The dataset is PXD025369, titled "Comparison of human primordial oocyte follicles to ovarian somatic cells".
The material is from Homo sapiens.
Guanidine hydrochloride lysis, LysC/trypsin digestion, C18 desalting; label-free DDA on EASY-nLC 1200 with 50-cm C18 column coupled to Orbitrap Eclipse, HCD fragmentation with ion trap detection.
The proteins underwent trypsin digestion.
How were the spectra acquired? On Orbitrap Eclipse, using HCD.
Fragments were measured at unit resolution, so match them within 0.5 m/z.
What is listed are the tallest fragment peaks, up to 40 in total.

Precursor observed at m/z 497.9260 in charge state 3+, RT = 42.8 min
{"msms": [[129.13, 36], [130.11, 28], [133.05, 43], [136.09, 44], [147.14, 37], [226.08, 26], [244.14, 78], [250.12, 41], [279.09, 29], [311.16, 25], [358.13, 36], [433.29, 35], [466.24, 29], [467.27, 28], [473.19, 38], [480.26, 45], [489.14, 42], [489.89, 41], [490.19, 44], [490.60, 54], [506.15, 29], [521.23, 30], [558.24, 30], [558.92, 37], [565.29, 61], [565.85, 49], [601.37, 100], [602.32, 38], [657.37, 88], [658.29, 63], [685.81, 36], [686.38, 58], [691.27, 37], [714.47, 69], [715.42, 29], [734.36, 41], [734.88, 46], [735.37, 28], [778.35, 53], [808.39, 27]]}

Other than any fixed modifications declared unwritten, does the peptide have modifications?
Yes. Mods: oxidation on M11.

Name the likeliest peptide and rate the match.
{"YRLPALSGQDM(ox)PK": "99%"}

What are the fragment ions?
| m/z | ion |
|---|---|
| 601.37 | b5 |
| 244.14 | y2 |
| 714.47 | b6 |
| 778.35 | y7 |
| 136.09 | immonium Y |
| 602.32 | b5 M+1 |
| 691.27 | y6 |
| 147.14 | y1 |
| 358.13 | b6^2 |
| 129.13 | y1-H2O |
| 433.29 | b3 |
| 521.23 | y10-H2O^2 |
| 506.15 | y4 |
| 715.42 | b6 M+1 |
| 226.08 | y2-H2O |

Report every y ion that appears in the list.
y1, y2, y4, y6 and y7.